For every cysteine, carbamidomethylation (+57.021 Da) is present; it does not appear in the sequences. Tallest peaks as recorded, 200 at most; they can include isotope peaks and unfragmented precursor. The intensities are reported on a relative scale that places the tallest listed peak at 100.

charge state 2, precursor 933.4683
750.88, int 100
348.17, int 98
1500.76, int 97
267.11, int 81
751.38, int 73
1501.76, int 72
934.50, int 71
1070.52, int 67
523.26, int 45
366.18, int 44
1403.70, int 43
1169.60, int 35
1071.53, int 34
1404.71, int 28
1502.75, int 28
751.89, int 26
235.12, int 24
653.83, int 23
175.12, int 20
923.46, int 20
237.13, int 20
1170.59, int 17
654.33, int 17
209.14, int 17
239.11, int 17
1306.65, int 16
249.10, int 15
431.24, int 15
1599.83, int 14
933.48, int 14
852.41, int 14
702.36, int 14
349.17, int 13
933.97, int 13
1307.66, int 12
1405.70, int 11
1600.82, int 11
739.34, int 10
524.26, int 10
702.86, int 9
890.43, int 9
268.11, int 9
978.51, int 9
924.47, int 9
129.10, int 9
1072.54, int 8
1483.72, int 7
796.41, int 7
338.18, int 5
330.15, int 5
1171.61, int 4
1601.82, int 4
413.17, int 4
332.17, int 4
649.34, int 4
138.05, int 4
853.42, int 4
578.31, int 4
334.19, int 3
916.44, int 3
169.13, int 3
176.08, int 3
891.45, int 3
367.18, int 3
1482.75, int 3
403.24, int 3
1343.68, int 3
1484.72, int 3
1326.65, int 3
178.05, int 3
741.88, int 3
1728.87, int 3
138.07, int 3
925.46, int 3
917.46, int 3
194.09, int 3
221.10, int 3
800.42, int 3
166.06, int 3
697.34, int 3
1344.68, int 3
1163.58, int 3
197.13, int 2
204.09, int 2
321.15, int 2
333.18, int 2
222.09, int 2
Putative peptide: HEVPPHVFAITDNAYR
Match confidence: confident
Modified residues: none
Chemical formula: C85H124N24O24
Calculated monoisotopic mass: 1864.9220 Da
Bond coverage: 13 of 15
From protein: Myosin motor domain-containing protein (DPMN_026642, A0A9D4RDQ0)
Protein positions: 33-48
Protein's organism: Dreissena polymorpha
Neutral mass: 1864.922 Da
Order not shown by the fragments: T11-D12, N13-A14
Peak annotations:
- 175.12: y1
- 338.18: y2
- 523.26: y4
- 739.34: y6
- 852.41: y7
- 923.46: y8
- 1070.52: y9
- 1169.60: y10
- 1306.65: y11
- 653.83: y11++
- 1403.70: y12
- 702.36: y12++
- 1500.76: y13
- 750.88: y13++
- 1599.83: y14
- 800.42: y14++
- 1728.87: y15
- 267.11: b2
- 366.18: b3
- 697.34: b6
- 796.41: b7
- 1343.68: b12
- 321.15: y2-NH3
- 1482.75: y13-H2O
- 1483.72: y13-NH3
- 741.88: y13-H2O++
- 249.10: b2-H2O
- 348.17: b3-H2O
- 239.11: a2
- 169.13: VP-CO internal
- 197.13: VP internal
- 209.14: HV-CO internal
- 235.12: PH internal
- 237.13: HV internal
- 332.17: PPH internal
- 334.19: PHV internal
- 431.24: VPPH internal
- 578.31: PPHVF internal
- 649.34: PPHVFA internal
- 268.11: b2 iso1
- 349.17: b3-H2O iso1
- 367.18: b3 iso1
- 524.26: y4 iso1
- 702.86: y12++ iso1
- 751.38: y13++ iso1
- 751.89: y13++ iso2
- 853.42: y7 iso1
- 924.47: y8 iso1
- 1071.53: y9 iso1
- 1072.54: y9 iso2
- 1170.59: y10 iso1
- 1307.66: y11 iso1
- 1344.68: b12 iso1
- 1404.71: y12 iso1
- 1405.70: y12 iso2
- 1484.72: y13-NH3 iso1
- 1501.76: y13 iso1
- 1502.75: y13 iso2

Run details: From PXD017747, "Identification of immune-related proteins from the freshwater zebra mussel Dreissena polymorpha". Sampled organism(s): Dreissena polymorpha. The digest was prepared with trypsin. Analysis was carried out on Q Exactive HF.